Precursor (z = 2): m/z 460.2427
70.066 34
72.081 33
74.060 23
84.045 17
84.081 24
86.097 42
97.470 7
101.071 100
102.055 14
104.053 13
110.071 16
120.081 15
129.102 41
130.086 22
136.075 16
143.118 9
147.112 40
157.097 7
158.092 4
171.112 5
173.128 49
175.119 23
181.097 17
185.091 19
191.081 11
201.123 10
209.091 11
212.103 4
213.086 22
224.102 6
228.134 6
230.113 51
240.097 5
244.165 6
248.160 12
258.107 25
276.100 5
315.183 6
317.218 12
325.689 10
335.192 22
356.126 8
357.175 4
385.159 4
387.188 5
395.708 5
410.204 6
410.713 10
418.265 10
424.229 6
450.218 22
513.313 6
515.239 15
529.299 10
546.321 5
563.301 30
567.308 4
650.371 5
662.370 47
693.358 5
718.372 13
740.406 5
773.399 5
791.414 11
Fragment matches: 147.11 is y1, 248.16 is y2, 335.19 is y3, 450.22 is y4, 563.30 is y5, 662.37 is y6, 791.41 is y7, 258.11 is b2, 357.18 is b3, 129.10 is y1-18, 130.09 is y1-17, 773.40 is y7-18, 240.10 is b2-18, 101.07 is a1, 230.11 is a2, 72.08 is imm(V), 74.06 is imm(T), 84.05 is imm(E-18), 84.08 is imm(K-17), 86.10 is imm(L/I), 102.06 is imm(E)
Top hit: [Carbamidomethyl]-AEVLDSTK
Confidence: 0.85
Not ruled out: -
Error: +5.5 ppm
Cleavages seen: 7 of 7
Order taken from the database: none

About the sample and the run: Material from Mus musculus was analysed. Cleavage enzyme: trypsin. Fragmentation by HCD; spectra measured on Q Exactive Plus.